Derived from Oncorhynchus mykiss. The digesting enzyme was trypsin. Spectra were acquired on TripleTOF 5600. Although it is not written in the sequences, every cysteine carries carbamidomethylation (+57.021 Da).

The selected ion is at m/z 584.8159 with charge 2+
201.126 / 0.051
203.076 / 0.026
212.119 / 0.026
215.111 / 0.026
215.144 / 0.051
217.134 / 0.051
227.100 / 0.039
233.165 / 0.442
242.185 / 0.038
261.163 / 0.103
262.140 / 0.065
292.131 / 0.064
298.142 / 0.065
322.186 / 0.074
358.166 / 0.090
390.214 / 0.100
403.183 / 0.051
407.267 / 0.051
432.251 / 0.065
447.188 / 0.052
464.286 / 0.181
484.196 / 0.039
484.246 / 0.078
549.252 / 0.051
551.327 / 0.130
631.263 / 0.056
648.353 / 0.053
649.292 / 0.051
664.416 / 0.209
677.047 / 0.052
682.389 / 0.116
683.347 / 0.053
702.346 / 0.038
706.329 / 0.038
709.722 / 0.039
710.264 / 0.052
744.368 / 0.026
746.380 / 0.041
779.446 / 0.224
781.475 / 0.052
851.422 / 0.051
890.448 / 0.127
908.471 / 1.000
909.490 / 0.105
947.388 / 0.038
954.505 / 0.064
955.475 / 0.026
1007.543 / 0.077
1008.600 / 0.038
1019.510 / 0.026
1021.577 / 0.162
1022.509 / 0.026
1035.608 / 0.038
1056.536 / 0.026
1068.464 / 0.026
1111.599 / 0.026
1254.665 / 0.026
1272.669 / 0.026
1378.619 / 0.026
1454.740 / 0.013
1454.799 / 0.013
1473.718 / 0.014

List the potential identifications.
FLEDLSGFIK (99%)

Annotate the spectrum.
201.126 internal LS; 233.165 a2; 242.185 y2-H2O; 261.163 b2; 292.131 internal SGF; 390.214 y7 2+; 407.267 y3; 464.286 y4; 551.327 y5; 664.416 y6; 744.368 b7-H2O; 890.448 y8-H2O; 908.471 y8; 1021.577 y9; 1022.509 b9